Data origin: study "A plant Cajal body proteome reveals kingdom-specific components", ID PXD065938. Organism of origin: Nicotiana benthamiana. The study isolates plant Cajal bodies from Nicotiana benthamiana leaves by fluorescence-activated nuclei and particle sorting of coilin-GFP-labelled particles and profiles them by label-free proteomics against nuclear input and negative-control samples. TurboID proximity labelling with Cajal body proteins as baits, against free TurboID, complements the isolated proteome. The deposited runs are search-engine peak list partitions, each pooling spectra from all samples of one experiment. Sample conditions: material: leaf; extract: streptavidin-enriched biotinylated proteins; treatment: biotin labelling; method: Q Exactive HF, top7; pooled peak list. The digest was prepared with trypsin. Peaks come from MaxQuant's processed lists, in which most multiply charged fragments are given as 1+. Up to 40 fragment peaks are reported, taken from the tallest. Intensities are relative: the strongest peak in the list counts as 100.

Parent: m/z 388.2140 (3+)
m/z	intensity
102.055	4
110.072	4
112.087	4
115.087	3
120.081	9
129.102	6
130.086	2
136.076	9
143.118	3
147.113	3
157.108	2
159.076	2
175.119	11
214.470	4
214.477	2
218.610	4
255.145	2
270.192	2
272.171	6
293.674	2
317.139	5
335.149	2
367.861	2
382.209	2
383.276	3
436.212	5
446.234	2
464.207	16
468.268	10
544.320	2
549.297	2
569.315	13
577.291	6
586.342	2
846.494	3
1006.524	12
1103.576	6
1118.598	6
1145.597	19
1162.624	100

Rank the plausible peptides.
RC(+57.02)FLTGRPR (confidence 99%)

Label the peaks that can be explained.
112.087 (R-NH3 immonium), 120.081 (F immonium), 157.108 (y1-H2O), 175.119 (y1), 255.145 (y2-NH3), 272.171 (y2), 293.674 (y5++), 317.139 (b2), 382.209 (precursor-H2O+++), 436.212 (a3), 446.234 (b7++), 464.207 (b3), 468.268 (y4-NH3), 549.297 (a4), 569.315 (y5-NH3), 577.291 (b4), 586.342 (y5), 846.494 (y7), 1006.524 (y8), 1162.624 (precursor)

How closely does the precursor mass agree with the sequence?
Computed m/z 388.2136, giving +1.1 ppm error.

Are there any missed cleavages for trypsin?
It contains 1, located after R1.

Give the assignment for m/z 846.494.
At m/z 846.494: y7, corresponding to the last 7 residues (FLTGRPR), charge 1+.

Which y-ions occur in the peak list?
y1, y2, y5, y7 and y8.